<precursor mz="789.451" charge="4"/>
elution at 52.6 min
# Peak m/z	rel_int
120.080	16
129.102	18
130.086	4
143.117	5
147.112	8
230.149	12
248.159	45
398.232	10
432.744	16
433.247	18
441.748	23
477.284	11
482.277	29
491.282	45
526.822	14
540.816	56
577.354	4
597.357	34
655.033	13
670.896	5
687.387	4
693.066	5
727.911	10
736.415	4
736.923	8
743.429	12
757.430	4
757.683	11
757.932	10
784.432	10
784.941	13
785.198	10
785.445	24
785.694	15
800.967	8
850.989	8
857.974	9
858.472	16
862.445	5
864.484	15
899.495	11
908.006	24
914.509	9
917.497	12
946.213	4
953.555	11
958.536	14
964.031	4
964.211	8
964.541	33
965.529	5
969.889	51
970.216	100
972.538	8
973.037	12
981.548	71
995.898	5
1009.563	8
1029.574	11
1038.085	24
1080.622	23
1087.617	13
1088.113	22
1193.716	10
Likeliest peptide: GLLHRAFSVVLFNTKNRILIQQRSDTK (almost certain)
Molecular formula: C141H236N44O38
Calculated mass: 3153.7887 Da
Share of listed intensity explained: 78%
From protein: Isopentenyl-diphosphate delta-isomerase 2 (IDI2, Q9BXS1)
Protein positions: 48-74
Organism: Homo sapiens
Order taken from the database: G1-R5, A6-F7, T14-K15, R17-D25
Fragment matches: immonium F = 120.080 | y(1)-H2O+ = 129.102 | y(1)-NH3+ = 130.086 | a(2)+ = 143.117 | y(1)+ = 147.112 | y(2)-H2O+ = 230.149 | y(2)+ = 248.159 | b(7)++ = 398.232 | b(8)-H2O++ = 432.744 | b(8)++ = 441.748 | b(9)-H2O++ = 482.277 | b(9)++ = 491.282 | b(10)++ = 540.816 | b(5)+ = 577.354 | b(11)++ = 597.357 | b(12)++ = 670.896 | b(13)++ = 727.911 | y(12)++ = 736.415 | parent-H2O++++ = 784.941 | parent-NH3++++ = 785.198 | parent-NH3++++ isotope = 785.445 | parent-NH3++++ 2nd isotope = 785.694 | y(14)++ = 850.989 | b(8)-H2O+ = 864.484 | b(16)++ = 899.495 | y(15)++ = 908.006 | b(9)-NH3+ = 964.541 | b(25)+++ = 969.889 | b(25)+++ isotope = 970.216 | y(16)-H2O++ = 972.538 | y(16)-NH3++ = 973.037 | b(9)+ = 981.548 | y(17)-NH3++ = 1029.574 | y(17)++ = 1038.085 | b(10)+ = 1080.622 | y(18)++ = 1087.617 | y(18)++ isotope = 1088.113 | b(11)+ = 1193.716

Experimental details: In terms of species, the sample is from Homo sapiens. The proteins had been digested by trypsin. The spectra were recorded with HCD fragmentation.